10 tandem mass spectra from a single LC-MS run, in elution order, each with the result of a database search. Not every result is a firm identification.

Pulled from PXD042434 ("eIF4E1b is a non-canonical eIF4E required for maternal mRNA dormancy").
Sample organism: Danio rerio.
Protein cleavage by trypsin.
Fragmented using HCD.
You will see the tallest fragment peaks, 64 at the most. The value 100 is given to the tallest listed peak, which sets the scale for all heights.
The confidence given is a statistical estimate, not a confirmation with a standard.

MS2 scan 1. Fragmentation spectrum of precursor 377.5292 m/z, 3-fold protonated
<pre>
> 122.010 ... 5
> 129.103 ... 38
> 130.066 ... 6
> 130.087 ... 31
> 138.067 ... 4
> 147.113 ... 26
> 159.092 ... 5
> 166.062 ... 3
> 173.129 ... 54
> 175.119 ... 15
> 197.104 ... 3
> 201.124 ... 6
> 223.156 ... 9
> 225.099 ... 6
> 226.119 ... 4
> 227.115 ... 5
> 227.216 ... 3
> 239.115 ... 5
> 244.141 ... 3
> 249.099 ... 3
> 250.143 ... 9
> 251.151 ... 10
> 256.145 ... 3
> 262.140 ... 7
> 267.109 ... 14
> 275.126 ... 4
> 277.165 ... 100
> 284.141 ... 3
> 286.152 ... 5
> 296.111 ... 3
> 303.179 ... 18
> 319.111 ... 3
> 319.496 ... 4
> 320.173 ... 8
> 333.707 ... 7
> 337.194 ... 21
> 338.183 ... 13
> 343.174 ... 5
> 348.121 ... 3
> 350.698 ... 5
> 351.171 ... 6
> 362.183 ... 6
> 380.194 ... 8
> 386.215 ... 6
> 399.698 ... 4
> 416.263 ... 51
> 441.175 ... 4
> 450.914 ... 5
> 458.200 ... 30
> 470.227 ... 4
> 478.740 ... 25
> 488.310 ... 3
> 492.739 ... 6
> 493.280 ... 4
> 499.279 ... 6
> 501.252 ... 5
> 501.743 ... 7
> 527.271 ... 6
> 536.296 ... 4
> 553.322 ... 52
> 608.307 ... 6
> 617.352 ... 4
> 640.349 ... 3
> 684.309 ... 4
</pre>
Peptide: RGEDSRPWK (confident, 99%)
Assignments: 129.10 y1-H2O, 130.09 y1-NH3, 147.11 y1, 159.09 Imm-W, 197.10 b2-NH3, 337.19 y5++, 343.17 b3, 351.17 b6++, 399.70 b7++, 441.18 b4-NH3, 458.20 b4, 478.74 y8-H2O++, 492.74 b8++, 527.27 internal-SRPW, 684.31 b6-NH3

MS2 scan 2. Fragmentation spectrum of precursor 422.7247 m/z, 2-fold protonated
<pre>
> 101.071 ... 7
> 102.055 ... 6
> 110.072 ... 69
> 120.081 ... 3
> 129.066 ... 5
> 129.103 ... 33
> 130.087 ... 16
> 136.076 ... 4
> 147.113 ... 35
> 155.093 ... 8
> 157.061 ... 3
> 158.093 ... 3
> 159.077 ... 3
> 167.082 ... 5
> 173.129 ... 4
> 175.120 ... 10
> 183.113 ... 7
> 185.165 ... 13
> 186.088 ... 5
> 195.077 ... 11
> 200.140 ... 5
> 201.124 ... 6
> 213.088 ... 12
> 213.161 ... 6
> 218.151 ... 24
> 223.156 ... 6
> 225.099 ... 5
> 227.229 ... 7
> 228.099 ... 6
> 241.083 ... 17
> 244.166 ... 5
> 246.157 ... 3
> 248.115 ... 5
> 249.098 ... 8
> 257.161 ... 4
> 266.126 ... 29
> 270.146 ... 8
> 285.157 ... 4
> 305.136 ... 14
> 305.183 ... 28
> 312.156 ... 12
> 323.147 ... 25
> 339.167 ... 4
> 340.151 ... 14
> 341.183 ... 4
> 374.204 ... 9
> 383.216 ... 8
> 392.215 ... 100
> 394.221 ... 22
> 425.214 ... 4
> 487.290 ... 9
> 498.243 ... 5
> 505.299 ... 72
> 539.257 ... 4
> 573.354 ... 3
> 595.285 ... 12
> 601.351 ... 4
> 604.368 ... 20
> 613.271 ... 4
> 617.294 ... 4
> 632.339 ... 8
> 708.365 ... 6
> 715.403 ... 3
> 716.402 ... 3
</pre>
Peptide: EE(-18.01)VLSSAK (possible, 50%) or E(-18.01)EVLSSAK (possible, 40%)
Assignments for the first candidate: 102.06 a1, 129.10 y1-H2O, 130.09 y1-NH3, 147.11 y1, 159.08 internal-SA, 185.17 internal-VL-CO, 200.14 y2-H2O, 201.12 y2-NH3, 213.09 a2, 213.16 internal-VL, 218.15 y2, 241.08 b2, 305.18 y3, 312.16 a3, 340.15 b3, 374.20 y4-H2O, 392.22 y4, 487.29 y5-H2O, 505.30 y5, 604.37 y6, 715.40 y7

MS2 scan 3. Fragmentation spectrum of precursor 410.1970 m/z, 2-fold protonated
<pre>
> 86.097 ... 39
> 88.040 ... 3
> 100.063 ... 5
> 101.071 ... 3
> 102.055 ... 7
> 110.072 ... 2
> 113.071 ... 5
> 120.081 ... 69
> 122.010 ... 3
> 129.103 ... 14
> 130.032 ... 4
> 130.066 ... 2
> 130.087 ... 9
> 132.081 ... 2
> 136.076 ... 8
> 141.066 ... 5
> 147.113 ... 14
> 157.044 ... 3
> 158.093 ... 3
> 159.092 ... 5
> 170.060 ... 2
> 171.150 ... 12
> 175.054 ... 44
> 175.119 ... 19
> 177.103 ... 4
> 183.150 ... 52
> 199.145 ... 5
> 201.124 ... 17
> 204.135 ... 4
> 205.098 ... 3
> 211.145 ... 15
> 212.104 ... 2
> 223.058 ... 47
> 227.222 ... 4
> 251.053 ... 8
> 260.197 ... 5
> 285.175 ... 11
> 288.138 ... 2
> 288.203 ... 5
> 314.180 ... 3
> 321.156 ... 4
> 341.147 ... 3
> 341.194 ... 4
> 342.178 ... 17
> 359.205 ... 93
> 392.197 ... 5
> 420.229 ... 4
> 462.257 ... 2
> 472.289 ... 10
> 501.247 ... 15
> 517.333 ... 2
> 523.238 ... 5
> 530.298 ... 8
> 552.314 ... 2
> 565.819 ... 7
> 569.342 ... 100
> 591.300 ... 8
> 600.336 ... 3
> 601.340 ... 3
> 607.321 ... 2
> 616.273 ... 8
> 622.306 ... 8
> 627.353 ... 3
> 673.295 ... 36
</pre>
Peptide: TC[+45.9877]PIPSR (likely, 65%) or other (unlikely, 35%)
Assignments: 86.10 Imm-L/I, 158.09 y1-NH3, 175.12 y1, 183.15 internal-PI-CO, 211.15 internal-PI, 223.06 a2, 251.05 b2, 285.18 y5++, 341.19 y3-H2O, 342.18 y3-NH3, 359.21 y3, 472.29 y4, 552.31 y5-NH3, 569.34 y5

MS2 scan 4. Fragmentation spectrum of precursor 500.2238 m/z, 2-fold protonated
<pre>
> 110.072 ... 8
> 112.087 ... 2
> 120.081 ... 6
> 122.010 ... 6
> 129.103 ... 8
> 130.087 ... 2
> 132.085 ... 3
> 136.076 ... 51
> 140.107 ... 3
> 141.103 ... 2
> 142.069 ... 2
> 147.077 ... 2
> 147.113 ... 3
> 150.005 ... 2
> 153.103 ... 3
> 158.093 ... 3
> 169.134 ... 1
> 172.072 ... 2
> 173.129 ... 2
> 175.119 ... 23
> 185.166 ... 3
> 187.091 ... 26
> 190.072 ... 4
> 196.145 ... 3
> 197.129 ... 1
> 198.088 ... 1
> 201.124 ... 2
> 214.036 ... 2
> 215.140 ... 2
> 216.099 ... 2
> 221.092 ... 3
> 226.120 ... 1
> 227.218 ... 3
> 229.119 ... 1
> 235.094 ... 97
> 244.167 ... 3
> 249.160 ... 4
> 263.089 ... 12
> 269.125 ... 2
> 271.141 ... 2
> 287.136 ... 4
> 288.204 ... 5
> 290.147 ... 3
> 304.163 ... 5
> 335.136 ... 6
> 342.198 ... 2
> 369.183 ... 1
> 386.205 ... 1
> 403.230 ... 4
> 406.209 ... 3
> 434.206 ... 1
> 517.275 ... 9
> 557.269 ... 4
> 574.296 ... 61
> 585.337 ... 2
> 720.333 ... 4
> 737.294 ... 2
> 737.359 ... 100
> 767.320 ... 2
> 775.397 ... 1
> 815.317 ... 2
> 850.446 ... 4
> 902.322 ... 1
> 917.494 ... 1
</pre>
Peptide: C[+45.9877]LYGNVER (probable, 90%)
Assignments: 112.09 Imm-R-NH3, 122.01 a1, 136.08 Imm-Y, 158.09 y1-NH3, 172.07 internal-GN, 175.12 y1, 201.12 internal-VE-CO, 221.09 internal-YG, 229.12 internal-VE, 235.09 a2, 263.09 b2, 271.14 internal-GNV, 287.14 y2-NH3, 304.16 y2, 335.14 internal-YGN, 369.18 y6++, 386.21 y3-NH3, 403.23 y3, 434.21 internal-YGNV, 517.28 y4, 557.27 y5-NH3, 574.30 y5, 720.33 y6-NH3, 737.36 y6, 850.45 y7

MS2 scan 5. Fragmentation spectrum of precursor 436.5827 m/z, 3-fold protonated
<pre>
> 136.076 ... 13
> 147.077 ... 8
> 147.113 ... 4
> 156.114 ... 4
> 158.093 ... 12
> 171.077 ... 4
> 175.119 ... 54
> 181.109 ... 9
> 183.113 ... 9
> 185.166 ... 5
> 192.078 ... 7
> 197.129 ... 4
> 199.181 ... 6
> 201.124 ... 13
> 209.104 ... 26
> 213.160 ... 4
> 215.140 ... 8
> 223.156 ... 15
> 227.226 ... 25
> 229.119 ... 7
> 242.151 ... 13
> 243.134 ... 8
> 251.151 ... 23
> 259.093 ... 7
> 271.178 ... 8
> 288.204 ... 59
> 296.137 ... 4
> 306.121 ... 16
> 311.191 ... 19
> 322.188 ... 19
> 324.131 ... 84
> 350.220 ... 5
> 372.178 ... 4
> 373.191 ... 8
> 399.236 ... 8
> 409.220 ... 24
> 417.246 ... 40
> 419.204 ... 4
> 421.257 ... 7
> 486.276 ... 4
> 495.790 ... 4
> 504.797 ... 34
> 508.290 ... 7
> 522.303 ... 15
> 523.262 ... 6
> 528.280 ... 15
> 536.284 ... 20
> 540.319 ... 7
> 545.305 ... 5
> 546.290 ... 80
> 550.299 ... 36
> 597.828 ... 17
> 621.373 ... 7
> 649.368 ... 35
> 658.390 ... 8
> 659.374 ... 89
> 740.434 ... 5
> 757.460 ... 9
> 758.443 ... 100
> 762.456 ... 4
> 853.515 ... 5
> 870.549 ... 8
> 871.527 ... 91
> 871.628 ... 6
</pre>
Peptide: LDAHLVLEQ(+0.98)LR (confident, 99%)
Assignments: 158.09 y1-NH3, 175.12 y1, 181.11 internal-AH-CO, 185.17 internal-LV-CO, 201.12 a2, 209.10 internal-AH, 213.16 internal-LV, 215.14 internal-LE-CO, 223.16 internal-HL-CO, 229.12 b2, 243.13 internal-LE, 251.15 internal-HL, 259.09 internal-EQ(+0.98), 271.18 y2-NH3, 288.20 y2, 322.19 internal-AHL, 324.13 internal-DAH, 350.22 internal-HLV, 372.18 internal-LEQ(+0.98), 399.24 y3-H2O, 417.25 y3, 419.20 b4-H2O, 421.26 internal-AHLV, 495.79 y8-H2O++, 504.80 y8++, 522.30 a5, 528.28 y4-H2O, 540.32 y9++, 546.29 y4, 550.30 b5, 597.83 y10++, 621.37 a6, 649.37 b6, 659.37 y5, 740.43 y6-H2O, 758.44 y6, 762.46 b7, 853.52 y7-H2O, 871.53 y7

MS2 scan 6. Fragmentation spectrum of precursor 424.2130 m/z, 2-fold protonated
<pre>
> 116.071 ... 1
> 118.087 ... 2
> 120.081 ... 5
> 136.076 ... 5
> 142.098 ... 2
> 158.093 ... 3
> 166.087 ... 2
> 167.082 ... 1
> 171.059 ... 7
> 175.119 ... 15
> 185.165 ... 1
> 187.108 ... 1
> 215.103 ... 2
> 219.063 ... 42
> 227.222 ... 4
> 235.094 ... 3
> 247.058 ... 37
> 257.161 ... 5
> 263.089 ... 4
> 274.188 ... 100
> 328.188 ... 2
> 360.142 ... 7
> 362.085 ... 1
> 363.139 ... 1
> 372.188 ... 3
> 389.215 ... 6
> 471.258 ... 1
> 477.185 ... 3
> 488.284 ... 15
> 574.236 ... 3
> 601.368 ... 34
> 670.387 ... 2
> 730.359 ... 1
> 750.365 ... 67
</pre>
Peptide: PC[+45.9877]IVDVR (probable, 90%)
Assignments: 158.09 y1-NH3, 175.12 y1, 187.11 internal-VD-CO, 215.10 internal-VD, 219.06 a2, 235.09 internal-C[+45.9877]I-CO, 247.06 b2, 257.16 y2-NH3, 263.09 internal-C[+45.9877]I, 274.19 y2, 328.19 internal-IVD, 360.14 b3, 372.19 y3-NH3, 389.22 y3, 471.26 y4-NH3, 477.19 internal-C[+45.9877]IVD, 488.28 y4, 574.24 b5, 601.37 y5, 750.37 y6

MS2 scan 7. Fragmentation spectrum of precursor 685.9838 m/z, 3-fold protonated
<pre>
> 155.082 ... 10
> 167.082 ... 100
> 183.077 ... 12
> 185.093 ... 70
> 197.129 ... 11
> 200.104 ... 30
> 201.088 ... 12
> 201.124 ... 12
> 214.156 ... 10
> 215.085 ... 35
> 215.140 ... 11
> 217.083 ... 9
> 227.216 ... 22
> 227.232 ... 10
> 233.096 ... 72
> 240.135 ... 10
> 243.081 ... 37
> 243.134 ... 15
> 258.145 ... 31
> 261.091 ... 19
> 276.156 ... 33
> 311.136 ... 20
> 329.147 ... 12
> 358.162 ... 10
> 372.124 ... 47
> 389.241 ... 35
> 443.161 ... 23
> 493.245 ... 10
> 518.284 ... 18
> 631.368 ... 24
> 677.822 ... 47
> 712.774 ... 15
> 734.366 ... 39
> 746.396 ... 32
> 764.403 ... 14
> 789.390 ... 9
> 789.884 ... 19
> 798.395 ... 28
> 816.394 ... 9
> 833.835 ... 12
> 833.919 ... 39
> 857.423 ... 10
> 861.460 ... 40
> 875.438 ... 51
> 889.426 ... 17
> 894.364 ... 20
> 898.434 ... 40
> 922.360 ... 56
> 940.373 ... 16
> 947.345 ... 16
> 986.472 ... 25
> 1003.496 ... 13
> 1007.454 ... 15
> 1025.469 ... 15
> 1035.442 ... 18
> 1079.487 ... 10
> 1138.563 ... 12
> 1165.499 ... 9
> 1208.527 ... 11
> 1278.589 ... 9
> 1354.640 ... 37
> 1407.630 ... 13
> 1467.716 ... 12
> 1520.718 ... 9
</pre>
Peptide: EMEAQISELQEDLELEK with a sodium ion in place of a proton (+21.982 Da); the site is not settled (probable, 90%)
Assignments: 183.08 internal-EA-H2O, 200.10 internal-AQ, 201.09 internal-EA, 201.12 internal-IS, 215.14 internal-LE-CO, 233.10 a2, 243.08 b2-H2O, 243.13 internal-LE, 258.15 y2-H2O, 261.09 b2, 276.16 y2, 311.14 internal-EAQ-H2O, 329.15 internal-EAQ, 358.16 internal-EDL, 372.12 b3-H2O, 389.24 y3, 443.16 b4-H2O, 493.25 y8-H2O++, 518.28 y4, 631.37 y5, 677.82 y11++, 734.37 y12++, 746.40 y6, 789.39 y13-H2O++, 789.88 y13-NH3++, 798.40 y13++, 833.92 y14++, 857.42 y7-H2O, 875.44 y7, 889.43 y15-H2O++, 898.43 y15++, 922.36 b8-H2O, 940.37 b8, 986.47 y8-NH3, 1003.50 y8, 1035.44 b9-H2O, 1354.64 y11, 1467.72 y12

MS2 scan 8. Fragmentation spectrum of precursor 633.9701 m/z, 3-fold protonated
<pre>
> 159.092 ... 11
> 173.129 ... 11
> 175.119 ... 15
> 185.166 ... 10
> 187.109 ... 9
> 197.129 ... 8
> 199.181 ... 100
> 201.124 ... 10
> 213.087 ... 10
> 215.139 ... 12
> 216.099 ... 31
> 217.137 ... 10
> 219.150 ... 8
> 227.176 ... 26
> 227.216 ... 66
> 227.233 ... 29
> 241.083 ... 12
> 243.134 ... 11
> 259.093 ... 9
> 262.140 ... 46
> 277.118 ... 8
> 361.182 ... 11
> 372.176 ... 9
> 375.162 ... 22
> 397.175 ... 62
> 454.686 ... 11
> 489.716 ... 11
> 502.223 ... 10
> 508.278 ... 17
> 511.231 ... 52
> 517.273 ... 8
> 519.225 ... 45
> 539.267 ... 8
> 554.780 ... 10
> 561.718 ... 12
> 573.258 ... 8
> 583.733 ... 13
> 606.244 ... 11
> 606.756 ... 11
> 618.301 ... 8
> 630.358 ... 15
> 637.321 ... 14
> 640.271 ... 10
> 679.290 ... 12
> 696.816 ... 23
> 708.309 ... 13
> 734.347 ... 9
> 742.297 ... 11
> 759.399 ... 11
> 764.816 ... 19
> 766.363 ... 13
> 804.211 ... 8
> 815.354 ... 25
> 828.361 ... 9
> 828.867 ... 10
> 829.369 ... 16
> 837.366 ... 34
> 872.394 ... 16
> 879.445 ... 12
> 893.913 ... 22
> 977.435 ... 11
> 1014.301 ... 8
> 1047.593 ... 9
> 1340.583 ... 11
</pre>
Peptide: LLSQTPDLDLEEFVDK plus a calcium ion in place of two protons (+37.947 Da), site not determined (probable, 90%)
Assignments: 199.18 a2, 227.18 b2, 262.14 y2, 372.18 internal-LEE, 508.28 y4, 573.26 y9++, 637.32 y5, 766.36 y6, 828.36 y14-H2O++, 828.87 y14-H2O++ iso1, 829.37 y14-H2O++ iso2, 837.37 y14++, 879.45 y7, 893.91 y15++

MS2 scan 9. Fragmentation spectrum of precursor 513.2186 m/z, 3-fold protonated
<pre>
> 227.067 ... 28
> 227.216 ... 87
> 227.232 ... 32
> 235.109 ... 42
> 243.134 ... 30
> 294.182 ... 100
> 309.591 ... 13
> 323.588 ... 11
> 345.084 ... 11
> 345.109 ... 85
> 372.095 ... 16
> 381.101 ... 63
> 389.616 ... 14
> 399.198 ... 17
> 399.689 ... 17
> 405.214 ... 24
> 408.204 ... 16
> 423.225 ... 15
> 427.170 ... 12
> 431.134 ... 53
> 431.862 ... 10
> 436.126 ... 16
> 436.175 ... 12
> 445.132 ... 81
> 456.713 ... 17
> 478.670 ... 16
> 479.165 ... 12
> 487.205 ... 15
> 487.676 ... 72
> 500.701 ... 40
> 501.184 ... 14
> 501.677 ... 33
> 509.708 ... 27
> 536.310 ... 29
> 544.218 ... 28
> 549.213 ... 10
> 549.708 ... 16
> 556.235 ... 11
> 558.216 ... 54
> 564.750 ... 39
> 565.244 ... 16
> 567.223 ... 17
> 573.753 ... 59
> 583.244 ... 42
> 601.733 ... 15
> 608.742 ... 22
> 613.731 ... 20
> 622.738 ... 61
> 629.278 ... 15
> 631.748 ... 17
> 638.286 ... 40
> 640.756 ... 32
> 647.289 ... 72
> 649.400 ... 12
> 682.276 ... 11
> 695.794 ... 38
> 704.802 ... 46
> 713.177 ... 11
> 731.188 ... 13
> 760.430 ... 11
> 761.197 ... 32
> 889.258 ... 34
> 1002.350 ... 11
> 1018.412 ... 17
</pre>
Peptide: SDFS(+79.97)EDQILEFK (unlikely, 35%) or S(+79.97)DFSEDQILEFK (unlikely, 25%) or other (possible, 40%)
Assignments for the first candidate: 294.18 y2, 405.21 y3-H2O, 423.23 y3, 536.31 y4, 649.40 y5, 760.43 y6-NH3, 889.26 b7, 1002.35 b8

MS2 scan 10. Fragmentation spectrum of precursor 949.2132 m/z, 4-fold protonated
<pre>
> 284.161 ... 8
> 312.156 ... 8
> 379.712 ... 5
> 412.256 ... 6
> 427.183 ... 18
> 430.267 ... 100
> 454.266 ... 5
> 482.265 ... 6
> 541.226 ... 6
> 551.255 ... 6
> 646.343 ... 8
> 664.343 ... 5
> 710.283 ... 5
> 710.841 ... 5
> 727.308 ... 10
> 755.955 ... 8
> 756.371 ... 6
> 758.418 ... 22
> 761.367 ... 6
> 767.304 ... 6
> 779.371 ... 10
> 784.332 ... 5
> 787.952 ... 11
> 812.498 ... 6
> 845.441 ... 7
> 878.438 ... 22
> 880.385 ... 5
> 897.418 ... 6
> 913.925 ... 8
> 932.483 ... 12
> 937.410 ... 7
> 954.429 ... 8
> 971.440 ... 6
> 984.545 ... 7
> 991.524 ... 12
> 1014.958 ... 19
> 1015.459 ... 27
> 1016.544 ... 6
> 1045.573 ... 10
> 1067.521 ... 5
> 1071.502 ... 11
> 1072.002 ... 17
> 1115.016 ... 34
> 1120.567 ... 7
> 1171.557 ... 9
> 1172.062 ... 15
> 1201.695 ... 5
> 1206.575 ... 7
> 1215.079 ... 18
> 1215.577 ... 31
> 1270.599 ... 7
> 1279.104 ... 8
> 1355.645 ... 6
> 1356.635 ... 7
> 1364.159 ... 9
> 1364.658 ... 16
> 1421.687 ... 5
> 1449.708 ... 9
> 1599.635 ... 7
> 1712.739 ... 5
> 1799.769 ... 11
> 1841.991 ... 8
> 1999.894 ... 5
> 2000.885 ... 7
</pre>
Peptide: GLPDVN(+0.98)NWGLGLQSLSLSDWERPWSSHDTDPSVK (likely, 65%) or GLPDVNN(+0.98)WGLGLQSLSLSDWERPWSSHDTDPSVK (unlikely, 30%)
Assignments for the first candidate: 284.16 internal-PSV, 312.16 internal-PDV, 412.26 y4-H2O, 427.18 internal-PDVN(+0.98), 430.27 y4, 454.27 a5, 482.27 b5, 541.23 internal-PDVN(+0.98)N, 646.34 y6, 727.31 internal-PDVN(+0.98)NW, 756.37 y13++, 761.37 y7, 880.39 b8-NH3, 897.42 b8, 913.93 y15++, 937.41 b9-NH3, 954.43 b9, 971.44 y16++, 1014.96 y17++, 1015.46 y17++ iso1, 1067.52 b10, 1071.50 y18++, 1072.00 y18++ iso1, 1115.02 y19++, 1171.56 y20++, 1172.06 y20++ iso1, 1206.58 y21-NH3++, 1215.08 y21++, 1215.58 y21++ iso1, 1270.60 y22-NH3++, 1279.10 y22++, 1355.65 y12, 1364.16 y24++, 1364.66 y24++ iso1